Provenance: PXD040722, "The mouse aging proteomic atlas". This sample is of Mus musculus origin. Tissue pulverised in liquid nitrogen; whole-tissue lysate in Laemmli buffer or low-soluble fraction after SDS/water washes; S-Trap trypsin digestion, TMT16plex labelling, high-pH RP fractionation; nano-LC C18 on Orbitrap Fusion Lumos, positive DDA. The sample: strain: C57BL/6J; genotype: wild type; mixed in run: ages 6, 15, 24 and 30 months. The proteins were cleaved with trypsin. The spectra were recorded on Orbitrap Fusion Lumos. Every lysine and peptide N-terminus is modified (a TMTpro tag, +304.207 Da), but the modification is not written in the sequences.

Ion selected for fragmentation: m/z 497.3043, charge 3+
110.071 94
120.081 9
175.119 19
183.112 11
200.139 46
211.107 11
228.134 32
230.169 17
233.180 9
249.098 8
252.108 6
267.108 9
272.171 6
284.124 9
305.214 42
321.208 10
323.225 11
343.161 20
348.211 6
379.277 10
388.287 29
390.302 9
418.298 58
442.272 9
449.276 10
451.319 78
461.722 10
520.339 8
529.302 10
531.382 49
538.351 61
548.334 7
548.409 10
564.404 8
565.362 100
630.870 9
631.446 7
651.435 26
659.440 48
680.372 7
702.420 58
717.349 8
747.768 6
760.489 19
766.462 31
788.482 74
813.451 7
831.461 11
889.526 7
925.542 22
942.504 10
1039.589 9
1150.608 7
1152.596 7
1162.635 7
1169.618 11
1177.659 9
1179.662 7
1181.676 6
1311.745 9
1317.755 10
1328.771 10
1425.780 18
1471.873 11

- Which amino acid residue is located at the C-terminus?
  Lysine (K)

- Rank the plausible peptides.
  1) LLQEHNK (0.99)

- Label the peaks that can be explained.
  451.319 is y1; 565.362 is y2; 702.420 is y3; 831.461 is y4; 418.298 is b1; 531.382 is b2; 659.440 is b3; 788.482 is b4; 925.542 is b5; 1039.589 is b6; 548.334 is y2-NH3; 813.451 is y4-H2O; 390.302 is a1; 631.446 is a3; 760.489 is a4; 249.098 is int. EH-H2O; 252.108 is int. HN; 267.108 is int. EH; 110.071 is Imm-H; 305.214 is tag ion

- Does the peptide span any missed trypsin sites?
  No missed sites.